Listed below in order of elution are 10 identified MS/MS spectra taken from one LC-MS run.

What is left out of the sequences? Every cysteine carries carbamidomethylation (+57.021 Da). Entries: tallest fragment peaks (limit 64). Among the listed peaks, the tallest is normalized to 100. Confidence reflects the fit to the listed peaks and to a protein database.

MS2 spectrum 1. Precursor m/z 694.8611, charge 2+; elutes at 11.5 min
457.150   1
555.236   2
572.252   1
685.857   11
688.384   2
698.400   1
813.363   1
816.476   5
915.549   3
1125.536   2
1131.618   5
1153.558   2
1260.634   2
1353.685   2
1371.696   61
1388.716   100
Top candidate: QESEVKEELVAK
Probability: 0.90
Mods: none
Matched intensity: 16%
Cleavages seen: 4 of 11
Order not fixed by the main ion series: Q1-E2, S3-E4, E7-K12
Ions assigned: b4-NH3 = 457.150, b5-H2O = 555.236, precursor-H2O++ = 685.857, y6 = 688.384, b7-NH3 = 813.363, y7 = 816.476, y8 = 915.549, y10 = 1131.618, b10-H2O = 1153.558

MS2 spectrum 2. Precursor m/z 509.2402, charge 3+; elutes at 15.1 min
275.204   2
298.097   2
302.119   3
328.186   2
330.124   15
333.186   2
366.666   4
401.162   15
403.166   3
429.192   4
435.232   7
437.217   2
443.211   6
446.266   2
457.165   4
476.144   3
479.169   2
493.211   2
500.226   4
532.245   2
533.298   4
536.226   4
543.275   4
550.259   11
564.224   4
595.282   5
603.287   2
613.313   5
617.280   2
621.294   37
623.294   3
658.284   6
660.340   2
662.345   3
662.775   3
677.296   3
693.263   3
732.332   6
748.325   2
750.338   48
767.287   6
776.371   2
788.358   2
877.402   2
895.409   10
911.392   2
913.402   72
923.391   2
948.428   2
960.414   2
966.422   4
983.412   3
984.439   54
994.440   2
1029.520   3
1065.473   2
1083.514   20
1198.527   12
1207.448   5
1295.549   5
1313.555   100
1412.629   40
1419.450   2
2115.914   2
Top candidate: LVDDVAYEADCKK
Probability: 0.99
Mods: only the fixed ones
Matched intensity: 82%
Cleavages seen: 11 of 12
Order not fixed by the main ion series: none
Ions assigned: y2 = 275.204, b3 = 328.186, int(VDD) = 330.124, y6-H2O++ = 366.666, int(DDVA) = 401.162, int(VDDV) = 429.192, y3 = 435.232, b4 = 443.211, int(YEAD) = 479.169, y4-H2O = 532.245, y4 = 550.259, y5-H2O = 603.287, b6 = 613.313, y5 = 621.294, y6-H2O = 732.332, y6 = 750.338, b7 = 776.371, y7-H2O = 895.409, y7 = 913.402, y8-H2O = 966.422, y8 = 984.439, y9-H2O = 1065.473, y9 = 1083.514, y10 = 1198.527, y11-H2O = 1295.549, y11 = 1313.555, y12 = 1412.629

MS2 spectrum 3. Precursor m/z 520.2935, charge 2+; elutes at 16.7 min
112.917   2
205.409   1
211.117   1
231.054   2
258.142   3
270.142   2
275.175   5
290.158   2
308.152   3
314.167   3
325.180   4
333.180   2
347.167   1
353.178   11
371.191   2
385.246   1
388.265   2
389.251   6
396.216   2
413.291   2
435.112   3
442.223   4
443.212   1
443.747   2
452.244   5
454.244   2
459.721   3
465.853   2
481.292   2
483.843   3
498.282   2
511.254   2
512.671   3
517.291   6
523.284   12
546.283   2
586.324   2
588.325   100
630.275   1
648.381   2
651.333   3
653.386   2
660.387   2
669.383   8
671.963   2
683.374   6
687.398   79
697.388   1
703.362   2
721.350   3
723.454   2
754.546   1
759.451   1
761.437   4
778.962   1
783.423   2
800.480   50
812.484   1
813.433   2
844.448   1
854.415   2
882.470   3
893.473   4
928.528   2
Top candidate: (pyro)-QQIVAELQK
Probability: 0.99
Mods: cyclisation to pyroglutamate on the N-terminus
Matched intensity: 74%
Cleavages seen: 7 of 8
Order not fixed by the main ion series: E6-L7
Ions assigned: y2-NH3 = 258.142, y2 = 275.175, int(AEL) = 314.167, a3 = 325.180, b3 = 353.178, int(ELQ) = 371.191, int(AELQ) = 442.223, b4 = 452.244, y4 = 517.291, b5 = 523.284, y5 = 588.325, y6-H2O = 669.383, y6 = 687.398, y7 = 800.480, b8 = 893.473, y8 = 928.528

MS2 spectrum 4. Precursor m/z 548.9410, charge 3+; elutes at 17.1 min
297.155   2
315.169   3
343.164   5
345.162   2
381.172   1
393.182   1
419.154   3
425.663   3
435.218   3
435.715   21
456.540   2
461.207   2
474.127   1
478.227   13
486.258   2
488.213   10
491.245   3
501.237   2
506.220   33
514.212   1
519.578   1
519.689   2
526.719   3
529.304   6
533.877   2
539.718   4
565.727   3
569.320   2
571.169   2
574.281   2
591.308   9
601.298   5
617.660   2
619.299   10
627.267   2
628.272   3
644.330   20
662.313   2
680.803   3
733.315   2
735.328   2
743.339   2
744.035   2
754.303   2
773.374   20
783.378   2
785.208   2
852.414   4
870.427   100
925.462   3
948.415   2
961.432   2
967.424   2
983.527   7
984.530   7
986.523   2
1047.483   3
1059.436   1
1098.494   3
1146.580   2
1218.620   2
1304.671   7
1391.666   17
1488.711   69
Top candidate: GVPSSAYIPEDERPK
Probability: 0.99
Mods: none
Matched intensity: 70%
Cleavages seen: 9 of 14
Order not fixed by the main ion series: G1-V2, S5-A6, E12-K15
Ions assigned: int(SAYI) = 435.218, y7++ = 435.715, int(PSSAY) = 506.220, y4 = 529.304, int(PEDER) = 627.267, y5 = 644.330, b7 = 662.313, y6 = 773.374, y7-H2O = 852.414, y7 = 870.427, y8 = 983.527, y8 M+1 = 984.530, b11-H2O = 1098.494, y9 = 1146.580, y11 = 1304.671, y12 = 1391.666, y13 = 1488.711

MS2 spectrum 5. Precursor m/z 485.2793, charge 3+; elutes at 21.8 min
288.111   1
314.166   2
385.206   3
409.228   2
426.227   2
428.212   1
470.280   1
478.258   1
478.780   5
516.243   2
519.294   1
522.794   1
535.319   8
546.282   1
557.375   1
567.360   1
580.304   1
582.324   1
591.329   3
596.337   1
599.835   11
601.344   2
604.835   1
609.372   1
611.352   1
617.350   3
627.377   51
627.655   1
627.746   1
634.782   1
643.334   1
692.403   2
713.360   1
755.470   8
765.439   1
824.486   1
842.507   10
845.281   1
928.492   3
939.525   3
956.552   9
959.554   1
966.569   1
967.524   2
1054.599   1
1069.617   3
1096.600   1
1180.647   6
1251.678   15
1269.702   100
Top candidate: AIAELNSKPILER
Probability: 0.99
Mods: none
Matched intensity: 85%
Cleavages seen: 8 of 12
Order not fixed by the main ion series: A1-I2, P9-I10, L11-R13
Ions assigned: int(IAE) = 314.166, b4 = 385.206, int(AELN) = 428.212, y8++ = 478.780, b10++ = 519.294, y9++ = 535.319, y10-NH3++ = 591.329, y10++ = 599.835, y5-H2O = 609.372, y5 = 627.377, y6 = 755.470, y7-H2O = 824.486, y7 = 842.507, y8-NH3 = 939.525, y8 = 956.552, y9 = 1069.617, y10-H2O = 1180.647, y11-H2O = 1251.678, y11 = 1269.702

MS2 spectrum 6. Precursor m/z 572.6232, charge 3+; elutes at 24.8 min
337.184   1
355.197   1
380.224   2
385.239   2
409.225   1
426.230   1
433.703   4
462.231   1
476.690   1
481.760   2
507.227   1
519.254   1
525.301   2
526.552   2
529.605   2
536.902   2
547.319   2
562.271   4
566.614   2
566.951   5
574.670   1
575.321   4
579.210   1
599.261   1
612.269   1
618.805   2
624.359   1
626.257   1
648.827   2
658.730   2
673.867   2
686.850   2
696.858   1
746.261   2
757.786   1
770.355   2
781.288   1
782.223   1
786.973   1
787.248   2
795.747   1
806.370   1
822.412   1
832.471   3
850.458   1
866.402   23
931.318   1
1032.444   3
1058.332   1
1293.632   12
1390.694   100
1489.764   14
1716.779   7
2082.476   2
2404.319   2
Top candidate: EPVPGISAVPHDDNLR
Probability: 0.90
Mods: none
Matched intensity: 71%
Cleavages seen: 6 of 15
Order not fixed by the main ion series: G5-I6, S7-V9, P10-R16
Ions assigned: int(PGISA) = 426.230, y7++ = 433.703, b5-H2O = 462.231, int(PGISAV) = 525.301, y15+++ = 529.605, y10++ = 562.271, precursor-H2O+++ = 566.614, precursor-NH3+++ = 566.951, int(PHDDN) = 579.210, y13-H2O++ = 686.850, b9 = 850.458, y7 = 866.402, y12 = 1293.632, y13 = 1390.694, y14 = 1489.764

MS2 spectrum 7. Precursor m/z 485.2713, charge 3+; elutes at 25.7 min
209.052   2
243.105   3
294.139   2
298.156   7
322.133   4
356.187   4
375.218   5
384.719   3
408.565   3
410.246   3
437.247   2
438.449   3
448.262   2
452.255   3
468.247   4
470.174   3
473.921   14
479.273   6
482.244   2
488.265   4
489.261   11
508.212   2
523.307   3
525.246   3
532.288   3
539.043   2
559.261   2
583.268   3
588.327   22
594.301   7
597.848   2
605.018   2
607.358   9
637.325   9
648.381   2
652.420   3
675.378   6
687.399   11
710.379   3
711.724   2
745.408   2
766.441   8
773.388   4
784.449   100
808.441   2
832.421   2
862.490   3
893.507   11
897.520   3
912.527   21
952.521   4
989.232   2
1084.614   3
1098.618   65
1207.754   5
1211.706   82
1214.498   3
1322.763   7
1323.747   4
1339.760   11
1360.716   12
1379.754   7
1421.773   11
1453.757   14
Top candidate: NQLWKPVVNIDK
Probability: 0.99
Mods: none
Matched intensity: 62%
Cleavages seen: 9 of 11
Order not fixed by the main ion series: I10-K12
Ions assigned: b2 = 243.105, b3 = 356.187, y3 = 375.218, y8-NH3++ = 448.262, precursor-H2O+++ = 479.273, y4 = 489.261, b4-NH3 = 525.246, y5 = 588.327, y10-NH3++ = 597.848, y6 = 687.399, y7-H2O = 766.441, y7 = 784.449, y8 = 912.527, y9 = 1098.618, y10 = 1211.706, y11 = 1339.760

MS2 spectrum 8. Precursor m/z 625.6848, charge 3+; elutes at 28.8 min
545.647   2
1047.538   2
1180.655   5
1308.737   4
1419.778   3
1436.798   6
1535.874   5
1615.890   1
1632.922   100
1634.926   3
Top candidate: EIPVQKPGPDEVLVNIK
Probability: 0.90
Mods: none
Matched intensity: 95%
Cleavages seen: 6 of 16
Order not fixed by the main ion series: E1-I2, P7-N15, I16-K17
Ions assigned: y11 = 1180.655, y12 = 1308.737, y13-NH3 = 1419.778, y13 = 1436.798, y14 = 1535.874, b15 = 1615.890, y15 = 1632.922

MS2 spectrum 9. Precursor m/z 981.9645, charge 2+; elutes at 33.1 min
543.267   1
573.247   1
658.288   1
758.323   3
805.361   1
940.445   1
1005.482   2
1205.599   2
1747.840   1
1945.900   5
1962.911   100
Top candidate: TDDLQNASLSLFDQMHK
Probability: 0.90
Mods: none
Matched intensity: 94%
Cleavages seen: 6 of 16
Order not fixed by the main ion series: T1-Q5, N6-A7, S8-L9, S10-L11, Q14-K17
Ions assigned: y4 = 543.267, b5 = 573.247, y5 = 658.288, b7 = 758.323, y6 = 805.361, b9-H2O = 940.445, y8 = 1005.482, y10 = 1205.599, precursor = 1962.911

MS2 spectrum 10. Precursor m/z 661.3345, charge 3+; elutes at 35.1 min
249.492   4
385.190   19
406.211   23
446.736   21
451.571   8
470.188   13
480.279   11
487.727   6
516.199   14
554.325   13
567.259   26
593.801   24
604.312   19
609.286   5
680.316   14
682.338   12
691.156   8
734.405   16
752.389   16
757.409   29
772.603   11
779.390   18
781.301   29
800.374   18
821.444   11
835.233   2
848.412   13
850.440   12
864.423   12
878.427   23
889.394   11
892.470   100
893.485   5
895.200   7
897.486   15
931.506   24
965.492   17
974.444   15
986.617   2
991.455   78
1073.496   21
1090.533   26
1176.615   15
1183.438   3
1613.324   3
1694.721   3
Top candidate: APDGEPLVIVNSVCPGMVK
Probability: 0.90
Mods: only the fixed ones
Matched intensity: 44%
Cleavages seen: 6 of 18
Order not fixed by the main ion series: A1-G4, P6-L7, N11-K19
Ions assigned: int(PGMV) = 385.190, b5 = 470.188, y9-NH3++ = 487.727, y11-NH3++ = 593.801, int(PDGEPL) = 609.286, b7 = 680.316, b8 = 779.390, y15++ = 821.444, b9 = 892.470, y9-NH3 = 974.444, y9 = 991.455, y10-NH3 = 1073.496, y10 = 1090.533

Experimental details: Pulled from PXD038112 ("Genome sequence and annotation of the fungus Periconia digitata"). organism=Periconia digitata. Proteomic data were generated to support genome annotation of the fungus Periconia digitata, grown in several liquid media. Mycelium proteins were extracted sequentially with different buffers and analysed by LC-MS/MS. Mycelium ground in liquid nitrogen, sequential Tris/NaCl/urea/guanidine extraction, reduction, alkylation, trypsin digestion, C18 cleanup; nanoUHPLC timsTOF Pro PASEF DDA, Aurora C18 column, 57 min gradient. The digest was prepared with trypsin. The instrument was timsTOF Pro.